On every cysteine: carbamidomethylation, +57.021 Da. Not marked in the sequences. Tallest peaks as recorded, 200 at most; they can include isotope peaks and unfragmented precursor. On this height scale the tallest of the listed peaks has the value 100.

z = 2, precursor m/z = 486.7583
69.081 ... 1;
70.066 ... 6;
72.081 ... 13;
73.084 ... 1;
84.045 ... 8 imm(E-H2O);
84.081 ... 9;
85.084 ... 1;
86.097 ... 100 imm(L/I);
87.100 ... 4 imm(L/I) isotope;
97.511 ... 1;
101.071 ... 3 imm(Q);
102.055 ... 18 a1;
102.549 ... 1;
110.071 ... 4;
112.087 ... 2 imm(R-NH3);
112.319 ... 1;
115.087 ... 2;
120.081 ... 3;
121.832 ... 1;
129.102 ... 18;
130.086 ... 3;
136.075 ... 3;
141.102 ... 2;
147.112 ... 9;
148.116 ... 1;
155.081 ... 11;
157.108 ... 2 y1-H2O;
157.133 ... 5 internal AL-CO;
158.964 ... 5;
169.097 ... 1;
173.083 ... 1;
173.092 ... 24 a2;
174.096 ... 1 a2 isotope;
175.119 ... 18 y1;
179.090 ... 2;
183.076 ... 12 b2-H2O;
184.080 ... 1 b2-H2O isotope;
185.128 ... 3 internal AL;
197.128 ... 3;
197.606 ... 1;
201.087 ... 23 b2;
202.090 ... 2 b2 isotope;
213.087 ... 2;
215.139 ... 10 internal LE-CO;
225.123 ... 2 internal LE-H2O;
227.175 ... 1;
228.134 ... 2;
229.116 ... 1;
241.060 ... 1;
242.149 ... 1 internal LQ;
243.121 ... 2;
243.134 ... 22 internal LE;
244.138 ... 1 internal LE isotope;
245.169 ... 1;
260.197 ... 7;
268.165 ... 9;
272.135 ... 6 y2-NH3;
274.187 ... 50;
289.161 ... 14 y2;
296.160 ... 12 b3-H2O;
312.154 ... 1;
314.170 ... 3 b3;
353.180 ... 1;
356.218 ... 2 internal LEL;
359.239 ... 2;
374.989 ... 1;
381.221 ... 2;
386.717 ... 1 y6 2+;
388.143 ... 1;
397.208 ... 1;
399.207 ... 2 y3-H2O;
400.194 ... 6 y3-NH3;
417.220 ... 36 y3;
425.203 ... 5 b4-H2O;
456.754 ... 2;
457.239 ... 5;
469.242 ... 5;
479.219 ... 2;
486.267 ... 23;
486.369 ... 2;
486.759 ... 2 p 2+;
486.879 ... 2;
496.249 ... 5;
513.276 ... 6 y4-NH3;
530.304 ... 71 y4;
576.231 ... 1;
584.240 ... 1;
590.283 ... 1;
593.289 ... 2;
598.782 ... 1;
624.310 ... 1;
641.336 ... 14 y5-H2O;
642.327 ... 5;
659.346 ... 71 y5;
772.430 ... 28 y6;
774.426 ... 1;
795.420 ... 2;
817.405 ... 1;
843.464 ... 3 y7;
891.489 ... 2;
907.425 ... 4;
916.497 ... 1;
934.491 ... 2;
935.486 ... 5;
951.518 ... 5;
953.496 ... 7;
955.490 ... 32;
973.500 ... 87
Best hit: EALELQNR
Match confidence: near certain
Chemical formula: C40H69N13O15
Theoretical neutral mass: 971.5036 Da
Precursor mass error: -1.6 ppm
Matched intensity: 58%
Cleavages seen: 7 of 7
From protein: Uncharacterized protein (NVIE_005330, A0A060HDC1)
Location: 541-548
Taxon: Nitrososphaera viennensis
Neutral mass: 971.502 Da
Stretches of unproven order: none

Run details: The sample was prepared from Nitrososphaera viennensis EN76. Recorded for this sample: strain: EN76; material: membrane fraction; medium: freshwater medium with ammonium chloride and pyruvate; setting: continuous bioreactor culture; extract: n-dodecyl-beta-D-maltoside solubilised membrane proteins, gel bands. Digestion: trypsin. Mass spectrometer: Q Exactive HF. Charge deconvolution was applied to those fragments whose charge was readable.